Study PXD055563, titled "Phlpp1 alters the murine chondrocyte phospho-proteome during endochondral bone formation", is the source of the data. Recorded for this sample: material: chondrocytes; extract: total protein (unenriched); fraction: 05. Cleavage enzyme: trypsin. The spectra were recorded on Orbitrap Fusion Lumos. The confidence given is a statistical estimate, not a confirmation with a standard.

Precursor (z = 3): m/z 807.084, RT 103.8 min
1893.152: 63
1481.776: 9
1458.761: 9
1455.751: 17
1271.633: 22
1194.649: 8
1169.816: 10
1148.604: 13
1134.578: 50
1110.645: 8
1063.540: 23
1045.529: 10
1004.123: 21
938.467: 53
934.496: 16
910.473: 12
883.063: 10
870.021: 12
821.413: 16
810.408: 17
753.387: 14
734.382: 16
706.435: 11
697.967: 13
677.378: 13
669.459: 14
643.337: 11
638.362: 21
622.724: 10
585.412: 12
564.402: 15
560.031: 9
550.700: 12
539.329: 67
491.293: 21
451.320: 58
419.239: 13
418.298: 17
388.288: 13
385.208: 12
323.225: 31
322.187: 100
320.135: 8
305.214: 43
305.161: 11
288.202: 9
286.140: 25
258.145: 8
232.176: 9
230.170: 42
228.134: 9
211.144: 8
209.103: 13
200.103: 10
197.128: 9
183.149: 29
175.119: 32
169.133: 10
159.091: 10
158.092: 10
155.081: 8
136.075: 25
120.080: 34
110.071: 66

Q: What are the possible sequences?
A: [TMTpro]-WFN[Deamidated]GQPIHAELSPVTDFR [confident, 99%]

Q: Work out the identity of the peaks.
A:
110.07 → imm. H
120.08 → imm. F
158.09 → y1-NH3
159.09 → imm. W
169.13 → int. PV-CO
175.12 → y1
183.15 → int. PI-CO
197.13 → int. PV
209.10 → int. HA
211.14 → int. PI
305.16 → y2-NH3
305.21 → whole tag
322.19 → y2
385.21 → int. SPVT
419.24 → int. PIHA
491.29 → b1
638.36 → b2
643.34 → b8 2+
734.38 → y6
753.39 → b3
810.41 → b4
821.41 → y7
910.47 → a5
934.50 → y8
938.47 → b5
1045.53 → y9-H2O
1063.54 → y9
1134.58 → y10
1148.60 → b7
1271.63 → y11
1481.78 → y13

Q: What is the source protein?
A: Splicing factor U2AF 35 kDa subunit (U2af1, Q9D883), residues 134 to 151.

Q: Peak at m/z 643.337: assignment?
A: Assignment for m/z 643.337: b8 2+, i.e. the first 8 residues (WFNGQPIH), charge 2+.

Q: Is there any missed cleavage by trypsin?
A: No missed sites.

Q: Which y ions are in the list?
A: y1, y2, y6, y7, y8, y9, y10, y11 and y13.